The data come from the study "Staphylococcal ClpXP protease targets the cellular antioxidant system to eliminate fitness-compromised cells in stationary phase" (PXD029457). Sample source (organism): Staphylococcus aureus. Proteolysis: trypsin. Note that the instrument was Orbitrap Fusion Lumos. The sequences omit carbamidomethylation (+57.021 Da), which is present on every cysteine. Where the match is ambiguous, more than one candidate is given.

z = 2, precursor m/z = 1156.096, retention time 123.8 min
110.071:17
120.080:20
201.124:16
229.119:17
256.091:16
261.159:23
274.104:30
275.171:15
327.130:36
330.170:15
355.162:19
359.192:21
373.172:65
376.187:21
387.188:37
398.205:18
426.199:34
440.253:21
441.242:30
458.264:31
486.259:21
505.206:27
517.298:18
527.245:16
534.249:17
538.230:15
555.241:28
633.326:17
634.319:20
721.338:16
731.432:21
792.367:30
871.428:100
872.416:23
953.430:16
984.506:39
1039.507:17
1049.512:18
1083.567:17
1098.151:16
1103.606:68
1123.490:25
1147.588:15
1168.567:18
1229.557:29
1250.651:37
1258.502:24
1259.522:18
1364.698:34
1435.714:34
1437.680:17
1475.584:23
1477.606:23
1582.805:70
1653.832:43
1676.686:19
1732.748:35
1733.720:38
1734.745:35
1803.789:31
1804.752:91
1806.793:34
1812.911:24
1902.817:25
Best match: IGSELGTAFANFGSEVTILEGAK
Reliability: fairly confident
Formula: C103H163N25O35; Share of listed intensity explained: 31%; Bond coverage: 10 of 22; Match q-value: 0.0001; Cleavage: one end was not made by the enzyme
Labelled peaks: Imm-F 120.080; y2-NH3 201.124; internal GSE-H2O 256.091; internal GSE 274.104; y3 275.171; a4 359.192; internal GSEV 373.172; b4 387.188; y5 517.298; y7 731.432; y11 1103.606; precursor-NH3²⁺ 1147.588; y12 1250.651; y13 1364.698; y14 1435.714; y15 1582.805; y16 1653.832